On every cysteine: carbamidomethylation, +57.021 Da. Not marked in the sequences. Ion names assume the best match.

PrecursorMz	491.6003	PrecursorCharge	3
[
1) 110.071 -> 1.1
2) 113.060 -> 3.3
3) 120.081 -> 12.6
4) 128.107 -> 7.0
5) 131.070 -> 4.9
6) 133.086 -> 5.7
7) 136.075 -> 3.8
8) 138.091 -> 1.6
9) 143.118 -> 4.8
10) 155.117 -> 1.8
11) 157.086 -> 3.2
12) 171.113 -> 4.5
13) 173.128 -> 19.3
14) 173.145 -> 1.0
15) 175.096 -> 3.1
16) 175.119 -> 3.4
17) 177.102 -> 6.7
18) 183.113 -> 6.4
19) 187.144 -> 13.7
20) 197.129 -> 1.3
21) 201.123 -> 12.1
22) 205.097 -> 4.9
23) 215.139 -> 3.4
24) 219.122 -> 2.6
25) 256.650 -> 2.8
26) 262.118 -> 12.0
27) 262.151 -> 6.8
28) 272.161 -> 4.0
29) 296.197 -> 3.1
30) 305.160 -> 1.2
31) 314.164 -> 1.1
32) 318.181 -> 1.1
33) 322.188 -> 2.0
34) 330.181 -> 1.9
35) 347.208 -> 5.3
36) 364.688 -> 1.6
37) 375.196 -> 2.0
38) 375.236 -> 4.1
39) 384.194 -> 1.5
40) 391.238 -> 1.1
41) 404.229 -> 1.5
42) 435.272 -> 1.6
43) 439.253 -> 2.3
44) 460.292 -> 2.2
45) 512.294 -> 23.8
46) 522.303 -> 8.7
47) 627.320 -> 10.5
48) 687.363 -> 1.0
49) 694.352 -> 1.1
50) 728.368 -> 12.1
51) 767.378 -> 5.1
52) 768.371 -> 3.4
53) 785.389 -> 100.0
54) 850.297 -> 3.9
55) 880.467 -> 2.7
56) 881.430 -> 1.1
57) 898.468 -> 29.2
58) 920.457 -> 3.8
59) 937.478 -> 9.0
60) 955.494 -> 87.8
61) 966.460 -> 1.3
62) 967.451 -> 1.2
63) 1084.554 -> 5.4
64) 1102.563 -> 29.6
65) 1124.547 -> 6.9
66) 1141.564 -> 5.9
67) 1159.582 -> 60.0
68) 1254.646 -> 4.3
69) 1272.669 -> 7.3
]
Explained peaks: y(1) 175.12, y(2) 262.15, y(3) 375.24, y(4) 512.29, y(4)²⁺ 256.65, y(5) 627.32, y(5)²⁺ 314.16, y(6) 728.37, y(6)²⁺ 364.69, y(7) 785.39, y(8) 898.47, y(9) 955.49, y(10) 1102.56, y(11) 1159.58, y(12) 1272.67, y(13)²⁺ 687.36, b(2) 201.12, y(5)-H2O²⁺ 305.16, y(7)-H2O 767.38, y(7)-H2O²⁺ 384.19, y(8)-H2O 880.47, y(9)-H2O 937.48, y(10)-H2O 1084.55, y(11)-H2O 1141.56, b(2)-H2O 183.11, b(3)-H2O 296.20, a(2) 173.13, internal-LG-CO 143.12, internal-LG 171.11, internal-GF-CO 177.10, internal-TL-CO 187.14, internal-TL-H2O 197.13, internal-GF 205.10, internal-TL 215.14, internal-GFG 262.12, internal-TLG 272.16, internal-LGF 318.18, imm. H 110.07, imm. F 120.08
Rank 1: VTLGFGLGTDHLSR
Posterior probability: 99%
Chemical formula: C65H105N19O20
Monoisotopic mass: 1471.7783 Da
Precursor error: +0.5 ppm
Intensity explained: 85%
Bond coverage: 13 of 13
Precursor neutral mass: 1471.779 Da
Peptide ends: one end was not made by the enzyme

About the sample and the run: The sample analysed here came from Staphylococcus aureus. The proteins had been digested by trypsin. The instrument was Orbitrap Fusion Lumos.